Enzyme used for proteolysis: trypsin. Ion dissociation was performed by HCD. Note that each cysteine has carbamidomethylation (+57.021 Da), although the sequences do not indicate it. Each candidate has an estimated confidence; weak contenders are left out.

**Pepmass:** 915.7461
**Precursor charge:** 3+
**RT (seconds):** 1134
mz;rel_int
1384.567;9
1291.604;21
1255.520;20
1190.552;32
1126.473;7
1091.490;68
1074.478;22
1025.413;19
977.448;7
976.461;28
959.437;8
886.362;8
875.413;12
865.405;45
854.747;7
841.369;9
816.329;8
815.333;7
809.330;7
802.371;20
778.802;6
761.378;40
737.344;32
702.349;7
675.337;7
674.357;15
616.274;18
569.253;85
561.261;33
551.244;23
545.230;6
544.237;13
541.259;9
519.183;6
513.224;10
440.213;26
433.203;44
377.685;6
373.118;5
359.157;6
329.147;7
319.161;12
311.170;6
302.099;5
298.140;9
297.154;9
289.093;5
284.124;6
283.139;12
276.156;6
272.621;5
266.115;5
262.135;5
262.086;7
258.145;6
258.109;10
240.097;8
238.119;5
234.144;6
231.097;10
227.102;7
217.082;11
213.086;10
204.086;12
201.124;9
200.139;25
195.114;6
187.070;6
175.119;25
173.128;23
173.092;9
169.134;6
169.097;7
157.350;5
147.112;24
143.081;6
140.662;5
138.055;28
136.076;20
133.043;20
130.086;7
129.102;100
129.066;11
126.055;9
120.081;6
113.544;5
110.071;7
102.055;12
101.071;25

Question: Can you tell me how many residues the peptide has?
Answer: Length: 25 residues.

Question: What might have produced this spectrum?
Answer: (-17.03)-QEAKEPAQCTEQATVDTNSLQNGDK 0.99

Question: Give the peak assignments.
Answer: [(101.071, "immonium Q"), (102.055, "immonium E"), (129.102, "y1-H2O"), (130.086, "y1-NH3"), (133.043, "immonium C(cam)"), (147.112, "y1"), (169.097, "int(PA)"), (173.092, "int(AT)"), (173.128, "int(TV-CO)"), (200.139, "int(AK)"), (201.124, "int(TV)"), (213.086, "a2"), (217.082, "int(DT)"), (227.102, "int(EP)"), (231.097, "int(TE)"), (240.097, "int(EQ-H2O)"), (258.109, "int(EQ)"), (258.145, "int(KE)"), (262.086, "int(CT)"), (262.135, "y2"), (272.621, "y5-NH3++"), (284.124, "a3"), (289.093, "int(QC)"), (297.154, "int(PAQ)"), (298.140, "int(EPA)"), (319.161, "y3"), (329.147, "int(EQA)"), (359.157, "int(TEQ)"), (433.203, "y4"), (440.213, "b4"), (513.224, "b9++"), (519.183, "int(QCTE)"), (541.259, "a5"), (544.237, "y5-NH3"), (551.244, "b5-H2O"), (561.261, "y5"), (569.253, "b5"), (674.357, "y6"), (737.344, "b7"), (761.378, "y7"), (865.405, "b8"), (875.413, "y8"), (959.437, "y9-NH3"), (976.461, "y9"), (1074.478, "y10-NH3"), (1091.490, "y10"), (1126.473, "b10"), (1190.552, "y11"), (1255.520, "b11"), (1291.604, "y12")]

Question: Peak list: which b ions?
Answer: b4, b5, b7, b8, b9, b10 and b11.

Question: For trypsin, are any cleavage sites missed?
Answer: The sequence shows 1: after K4.

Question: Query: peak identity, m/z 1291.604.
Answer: That peak, m/z 1291.604, is y12: the last 12 residues (TVDTNSLQNGDK), charge 1+.